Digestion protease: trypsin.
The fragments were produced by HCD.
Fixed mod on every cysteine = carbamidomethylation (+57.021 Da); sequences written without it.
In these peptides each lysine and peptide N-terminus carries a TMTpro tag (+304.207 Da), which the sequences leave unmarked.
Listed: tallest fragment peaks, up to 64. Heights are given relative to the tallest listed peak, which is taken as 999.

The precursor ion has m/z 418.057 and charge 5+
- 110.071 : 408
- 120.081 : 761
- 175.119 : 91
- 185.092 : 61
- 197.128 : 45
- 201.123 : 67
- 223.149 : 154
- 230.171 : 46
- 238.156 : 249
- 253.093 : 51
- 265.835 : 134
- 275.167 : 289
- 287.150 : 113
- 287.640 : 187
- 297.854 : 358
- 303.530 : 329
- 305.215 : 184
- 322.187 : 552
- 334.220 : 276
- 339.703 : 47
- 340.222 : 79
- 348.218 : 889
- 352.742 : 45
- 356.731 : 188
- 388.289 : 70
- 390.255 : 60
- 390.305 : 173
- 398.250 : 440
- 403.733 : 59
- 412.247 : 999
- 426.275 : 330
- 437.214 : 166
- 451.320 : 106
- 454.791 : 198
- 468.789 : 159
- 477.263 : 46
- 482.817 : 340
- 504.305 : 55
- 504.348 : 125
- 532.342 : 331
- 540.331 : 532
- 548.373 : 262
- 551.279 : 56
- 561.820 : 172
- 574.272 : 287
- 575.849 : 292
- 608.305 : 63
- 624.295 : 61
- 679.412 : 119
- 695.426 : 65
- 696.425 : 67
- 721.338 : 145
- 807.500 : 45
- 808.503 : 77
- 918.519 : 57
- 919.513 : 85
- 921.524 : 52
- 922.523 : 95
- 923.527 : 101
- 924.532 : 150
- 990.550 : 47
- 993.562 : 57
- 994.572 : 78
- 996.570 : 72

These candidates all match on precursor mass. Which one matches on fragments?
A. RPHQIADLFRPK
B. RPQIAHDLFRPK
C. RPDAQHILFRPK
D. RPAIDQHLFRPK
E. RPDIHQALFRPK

A (RPHQIADLFRPK).

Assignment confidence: almost certain, 99%
Fragment ions: 110.071 -> imm. H; 120.081 -> imm. F; 275.167 -> b4+++; 305.215 -> tag ion; 339.703 -> b3-NH3++; 348.218 -> b3++; 352.742 -> y3++; 403.733 -> b4-NH3++; 412.247 -> b4++; 426.275 -> y4++; 451.320 -> y1; 468.789 -> b5++; 482.817 -> y5++; 504.305 -> b6++; 540.331 -> y6++; 548.373 -> y2; 561.820 -> b7++; 575.849 -> y7++; 695.426 -> b3; 696.425 -> y9++
Likely interfering peptide: NIFHDFR, charge 3, m/z 418.23; its peaks: 175.119 -> y1; 322.187 -> y2; 437.214 -> y3; 532.342 -> b2; 574.272 -> y4; 679.412 -> b3; 721.338 -> y5